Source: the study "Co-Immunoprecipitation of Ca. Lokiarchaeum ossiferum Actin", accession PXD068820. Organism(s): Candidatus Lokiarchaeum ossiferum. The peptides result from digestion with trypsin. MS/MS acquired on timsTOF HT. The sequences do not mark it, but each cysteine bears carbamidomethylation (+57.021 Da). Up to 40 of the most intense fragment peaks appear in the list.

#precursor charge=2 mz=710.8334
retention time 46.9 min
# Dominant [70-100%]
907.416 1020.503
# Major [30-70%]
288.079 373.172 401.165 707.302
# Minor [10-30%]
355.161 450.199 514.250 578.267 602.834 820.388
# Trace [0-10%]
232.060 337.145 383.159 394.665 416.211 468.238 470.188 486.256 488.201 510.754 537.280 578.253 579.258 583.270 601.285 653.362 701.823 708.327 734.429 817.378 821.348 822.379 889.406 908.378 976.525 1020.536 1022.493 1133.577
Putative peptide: DDGILSLEQMDGK
Chance of being right: 99%
Other possibilities: none close
Modified residues: none
Precursor error: -2.0 ppm
Matched intensity: 80%
Bonds covered: 7 of 12
Organism: Candidatus Lokiarchaeum
Measured neutral mass: 1419.652 Da
Order not fixed by the main ion series: D1-G3, M10-K13
Peak identities:
* 288.079 = b3
* 373.172 = a4
* 383.159 = b4-H2O
* 401.165 = b4
* 450.199 = y4
* 486.256 = a5
* 510.754 = y9++
* 514.250 = b5
* 578.267 = y5
* 583.270 = b6-H2O
* 601.285 = b6
* 701.823 = precursor-H2O++
* 707.302 = y6
* 820.388 = y7
* 889.406 = y8-H2O
* 907.416 = y8
* 1020.503 = y9
* 1133.577 = y10